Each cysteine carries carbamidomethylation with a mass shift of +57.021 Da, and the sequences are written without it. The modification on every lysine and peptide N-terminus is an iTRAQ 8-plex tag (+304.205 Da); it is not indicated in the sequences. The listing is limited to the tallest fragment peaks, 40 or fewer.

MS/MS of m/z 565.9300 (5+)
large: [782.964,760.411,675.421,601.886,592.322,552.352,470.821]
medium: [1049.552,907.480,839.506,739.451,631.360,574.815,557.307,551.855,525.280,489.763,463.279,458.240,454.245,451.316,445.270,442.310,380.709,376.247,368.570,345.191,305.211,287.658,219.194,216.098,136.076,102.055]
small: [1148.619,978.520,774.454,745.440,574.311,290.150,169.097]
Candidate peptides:
1) ASEPAFAAVLSQFVYGKK: firm, 99%
Formula: C111[13C]21H209N30[15N]3O34
Precursor error: -4.2 ppm
Intensity explained: 82%
Bonds covered: 16 of 17
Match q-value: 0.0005
Protein: Phosphoenolpyruvate/phosphate translocator (Tpt1, Q84XB7)
Location: 182-199
Annotation:
y1: 451.316
y2++: 442.310
y3++: 470.821
y4++: 552.352
y4+++: 368.570
y5++: 601.886
y6++: 675.421
y7++: 739.451
y8++: 782.964
y9++: 839.506
y15+++: 745.440
b1: 376.247
b2: 463.279
b3: 592.322
b5: 760.411
b6: 907.480
b7: 978.520
b8: 1049.552
b9: 1148.619
y8-NH3++: 774.454
b2-H2O: 445.270
b3-H2O: 574.311
int. PA: 169.097
int. SQ: 216.098
int. AFA: 290.150
int. PAFAA: 458.240
int. PAFAAV: 557.307
immonium E: 102.055
immonium Y: 136.076
cleaved tag: 305.211

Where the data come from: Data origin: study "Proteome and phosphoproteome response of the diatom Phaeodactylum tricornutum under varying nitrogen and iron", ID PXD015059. Species sampled: Phaeodactylum tricornutum. The sample: material: cells. Proteolysis was carried out with trypsin. The data come from LTQ Orbitrap Velos.